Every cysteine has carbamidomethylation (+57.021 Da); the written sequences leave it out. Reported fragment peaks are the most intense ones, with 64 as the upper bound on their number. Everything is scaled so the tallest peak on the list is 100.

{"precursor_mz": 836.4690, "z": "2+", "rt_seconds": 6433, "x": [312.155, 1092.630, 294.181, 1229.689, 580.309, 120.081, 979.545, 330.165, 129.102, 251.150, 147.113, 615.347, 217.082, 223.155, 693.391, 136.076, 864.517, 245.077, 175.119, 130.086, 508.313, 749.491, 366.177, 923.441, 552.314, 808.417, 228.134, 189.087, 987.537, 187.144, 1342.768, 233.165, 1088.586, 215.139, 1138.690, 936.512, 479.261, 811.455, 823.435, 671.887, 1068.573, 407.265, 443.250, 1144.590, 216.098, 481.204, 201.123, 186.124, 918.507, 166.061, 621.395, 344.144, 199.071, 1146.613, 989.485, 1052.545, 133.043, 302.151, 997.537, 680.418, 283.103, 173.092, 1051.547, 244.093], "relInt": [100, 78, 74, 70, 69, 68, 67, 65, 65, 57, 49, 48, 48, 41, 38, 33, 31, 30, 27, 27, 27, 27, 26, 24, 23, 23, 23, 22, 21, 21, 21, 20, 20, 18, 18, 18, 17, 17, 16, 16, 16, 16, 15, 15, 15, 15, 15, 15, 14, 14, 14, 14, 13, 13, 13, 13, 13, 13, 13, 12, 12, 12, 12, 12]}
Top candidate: DTILHIDDKLTLFK (99%)
Modified residues: none; Chemical formula: C77H126N18O23; Monoisotopic mass: 1670.9243 Da; Error: -0.5 ppm; Cleavages seen: 12 of 13; Species: Dicentrarchus labrax
Labelled peaks: 147.113 -> y_1, 294.181 -> y_2, 407.265 -> y_3, 508.313 -> y_4, 621.395 -> y_5, 749.491 -> y_6, 864.517 -> y_7, 979.545 -> y_8, 1092.630 -> y_9, 1229.689 -> y_10, 615.347 -> y_10++, 1342.768 -> y_11, 671.887 -> y_11++, 217.082 -> b_2, 330.165 -> b_3, 443.250 -> b_4, 580.309 -> b_5, 693.391 -> b_6, 808.417 -> b_7, 923.441 -> b_8, 1051.547 -> b_9, 129.102 -> y_1-H2O, 130.086 -> y_1-NH3, 199.071 -> b_2-H2O, 312.155 -> b_3-H2O, 1146.613 -> b_10-H2O, 189.087 -> a_2, 552.314 -> a_5, 187.144 -> internal-TI-CO, 215.139 -> internal-TI, 223.155 -> internal-LH-CO, 251.150 -> internal-LH, 344.144 -> internal-IDD, 366.177 -> internal-HID, 479.261 -> internal-LHID, 481.204 -> internal-HIDD, 120.081 -> imm. F, 1052.545 -> b_9 isotope

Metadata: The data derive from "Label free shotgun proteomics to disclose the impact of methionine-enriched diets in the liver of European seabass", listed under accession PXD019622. organism=Dicentrarchus labrax. Sample conditions: material: liver; time: 85 days of feeding. Proteins were digested with trypsin. Measured on Q Exactive.